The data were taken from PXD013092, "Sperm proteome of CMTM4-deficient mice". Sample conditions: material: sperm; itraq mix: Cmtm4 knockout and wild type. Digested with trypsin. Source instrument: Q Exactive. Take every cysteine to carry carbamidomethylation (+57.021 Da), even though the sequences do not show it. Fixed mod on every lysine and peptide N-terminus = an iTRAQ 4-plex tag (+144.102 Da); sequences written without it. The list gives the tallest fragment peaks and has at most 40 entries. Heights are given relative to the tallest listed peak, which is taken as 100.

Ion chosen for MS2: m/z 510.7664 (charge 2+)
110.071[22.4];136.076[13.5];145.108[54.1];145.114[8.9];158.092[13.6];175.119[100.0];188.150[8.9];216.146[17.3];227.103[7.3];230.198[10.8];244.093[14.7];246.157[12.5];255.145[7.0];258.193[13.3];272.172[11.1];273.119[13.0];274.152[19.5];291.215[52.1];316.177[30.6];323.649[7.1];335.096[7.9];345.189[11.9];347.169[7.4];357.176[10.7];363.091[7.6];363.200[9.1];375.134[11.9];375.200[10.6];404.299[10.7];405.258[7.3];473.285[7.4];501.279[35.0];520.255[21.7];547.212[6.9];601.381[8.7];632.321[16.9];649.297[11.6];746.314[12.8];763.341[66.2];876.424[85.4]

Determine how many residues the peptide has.
Residue count: 7.

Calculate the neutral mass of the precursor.
First m/z − 1.00728, then × 2: 1019.518 Da.

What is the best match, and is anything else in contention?
#1 INEMVDR (99%)

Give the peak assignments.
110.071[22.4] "unknown";136.076[13.5] "unknown";145.108[54.1] "intact tag";145.114[8.9] "unknown";158.092[13.6] "y1-NH3";175.119[100.0] "y1";188.150[8.9] "unknown";216.146[17.3] "unknown";227.103[7.3] "unknown";230.198[10.8] "a1";244.093[14.7] "int. NE";246.157[12.5] "unknown";255.145[7.0] "unknown";258.193[13.3] "b1";272.172[11.1] "unknown";273.119[13.0] "y2-NH3";274.152[19.5] "unknown";291.215[52.1] "unknown";316.177[30.6] "unknown";323.649[7.1] "unknown";335.096[7.9] "unknown";345.189[11.9] "unknown";347.169[7.4] "unknown";357.176[10.7] "unknown";363.091[7.6] "unknown";363.200[9.1] "unknown";375.134[11.9] "int. NEM";375.200[10.6] "unknown";404.299[10.7] "unknown";405.258[7.3] "unknown";473.285[7.4] "a3";501.279[35.0] "b3";520.255[21.7] "y4";547.212[6.9] "unknown";601.381[8.7] "unknown";632.321[16.9] "b4";649.297[11.6] "y5";746.314[12.8] "y6-NH3";763.341[66.2] "y6";876.424[85.4] "unknown"

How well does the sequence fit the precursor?
Error -0.9 ppm vs. calculated m/z 510.7669.

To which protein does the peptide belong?
N-acetyl-D-glucosamine kinase (Nagk, Q9QZ08), residues 49 to 55.

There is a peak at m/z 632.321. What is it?
That peak, m/z 632.321, is b4: the first 4 residues (INEM), charge 1+.